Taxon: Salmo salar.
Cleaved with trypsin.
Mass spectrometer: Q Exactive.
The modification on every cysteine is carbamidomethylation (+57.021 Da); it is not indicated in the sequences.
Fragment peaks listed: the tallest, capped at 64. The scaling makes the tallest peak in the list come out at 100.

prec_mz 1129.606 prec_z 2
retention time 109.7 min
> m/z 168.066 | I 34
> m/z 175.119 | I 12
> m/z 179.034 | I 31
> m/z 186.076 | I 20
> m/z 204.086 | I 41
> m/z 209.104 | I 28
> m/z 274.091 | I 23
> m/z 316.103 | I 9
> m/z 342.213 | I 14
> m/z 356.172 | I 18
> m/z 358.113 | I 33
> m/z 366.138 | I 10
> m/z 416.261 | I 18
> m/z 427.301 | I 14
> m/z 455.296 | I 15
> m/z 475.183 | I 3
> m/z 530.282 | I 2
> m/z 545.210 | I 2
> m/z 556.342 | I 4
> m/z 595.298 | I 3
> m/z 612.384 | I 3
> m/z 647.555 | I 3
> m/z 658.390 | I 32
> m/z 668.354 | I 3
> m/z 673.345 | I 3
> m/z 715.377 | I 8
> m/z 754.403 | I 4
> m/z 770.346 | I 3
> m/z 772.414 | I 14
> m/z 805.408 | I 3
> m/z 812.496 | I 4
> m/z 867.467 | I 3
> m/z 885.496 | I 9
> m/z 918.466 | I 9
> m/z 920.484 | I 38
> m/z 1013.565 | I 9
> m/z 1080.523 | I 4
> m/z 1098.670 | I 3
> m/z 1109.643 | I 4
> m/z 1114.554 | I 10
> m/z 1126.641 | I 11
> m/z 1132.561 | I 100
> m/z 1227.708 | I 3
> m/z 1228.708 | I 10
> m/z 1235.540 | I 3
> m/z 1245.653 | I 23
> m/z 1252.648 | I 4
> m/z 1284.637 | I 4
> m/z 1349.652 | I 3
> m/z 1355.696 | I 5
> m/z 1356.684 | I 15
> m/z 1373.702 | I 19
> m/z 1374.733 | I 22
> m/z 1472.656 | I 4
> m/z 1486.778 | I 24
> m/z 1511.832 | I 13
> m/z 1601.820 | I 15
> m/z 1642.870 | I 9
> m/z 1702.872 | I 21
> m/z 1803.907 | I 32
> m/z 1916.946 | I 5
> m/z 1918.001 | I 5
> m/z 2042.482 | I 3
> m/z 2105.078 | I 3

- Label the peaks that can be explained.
  175.119 [y1], 416.261 [y4], 658.390 [y6], 920.484 [y8], 1132.561 [y10], 1245.653 [y11], 1373.702 [y12], 1486.778 [y13], 1601.820 [y14], 1702.872 [y15], 1803.907 [y16], 342.213 [b3], 455.296 [b4], 556.342 [b5], 772.414 [b7], 885.496 [b8], 1013.565 [b9], 1126.641 [b10], 1114.554 [y10-H2O], 1355.696 [y12-H2O], 1356.684 [y12-NH3], 754.403 [b7-H2O], 427.301 [a4], 475.183 [internal PDFD]

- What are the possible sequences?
  KNVITTDIQIPDFDLEAGIR (very strong)

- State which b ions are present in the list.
  b3, b4, b5, b7, b8, b9 and b10.

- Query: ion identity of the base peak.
  Identity of m/z 1132.561: y10 - the last 10 residues (PDFDLEAGIR), charge 1+.

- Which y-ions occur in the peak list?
  y1, y4, y6, y8, y10, y11, y12, y13, y14, y15 and y16.

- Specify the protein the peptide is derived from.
  Apolipoprotein B-100 (LOC123723740, A0A1S3M8S7), residues 1034 to 1053; it is shared, with other genes numbering 1.